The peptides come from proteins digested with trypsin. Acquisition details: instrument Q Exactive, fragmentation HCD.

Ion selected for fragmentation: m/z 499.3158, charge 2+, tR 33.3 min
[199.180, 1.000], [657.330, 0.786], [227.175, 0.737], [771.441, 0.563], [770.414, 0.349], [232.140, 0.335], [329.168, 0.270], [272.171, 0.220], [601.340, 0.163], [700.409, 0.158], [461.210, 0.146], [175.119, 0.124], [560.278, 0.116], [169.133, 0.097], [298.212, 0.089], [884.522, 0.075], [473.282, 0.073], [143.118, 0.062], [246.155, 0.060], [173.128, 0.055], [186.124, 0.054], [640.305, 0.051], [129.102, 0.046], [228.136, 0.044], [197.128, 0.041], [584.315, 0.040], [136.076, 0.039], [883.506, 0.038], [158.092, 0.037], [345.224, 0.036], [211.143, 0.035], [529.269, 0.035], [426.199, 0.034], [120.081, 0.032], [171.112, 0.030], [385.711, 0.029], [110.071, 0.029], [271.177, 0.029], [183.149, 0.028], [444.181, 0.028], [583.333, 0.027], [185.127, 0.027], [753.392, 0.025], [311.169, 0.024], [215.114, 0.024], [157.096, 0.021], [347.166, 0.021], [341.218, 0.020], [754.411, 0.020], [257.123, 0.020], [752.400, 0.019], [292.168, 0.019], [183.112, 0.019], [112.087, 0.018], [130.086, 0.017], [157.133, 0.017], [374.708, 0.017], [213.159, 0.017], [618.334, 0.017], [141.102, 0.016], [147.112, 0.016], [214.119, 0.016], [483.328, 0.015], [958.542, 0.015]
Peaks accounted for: 175.119 y1, 232.140 y2, 345.224 y3, 473.282 y4, 601.340 y5, 700.409 y6, 771.441 y7, 884.522 y8, 227.175 b2, 298.212 b3, 158.092 y1-NH3, 215.114 y2-NH3, 584.315 y5-NH3, 199.180 a2, 143.118 int AV-CO, 157.133 int LA-CO, 171.112 int AV, 185.127 int LA, 228.136 int VQ, 257.123 int QQ, 112.087 imm. R-NH3
Peptide call: LLAVQQLGR
Match probability: 0.90
Modified residues: none | Chemical formula: C44H80N14O12 | Calculated mass: 996.6080 Da | Share of listed intensity explained: 55% | Cleavages seen: 8 of 8 | Neutral mass: 996.617 Da | Order not shown by the fragments: none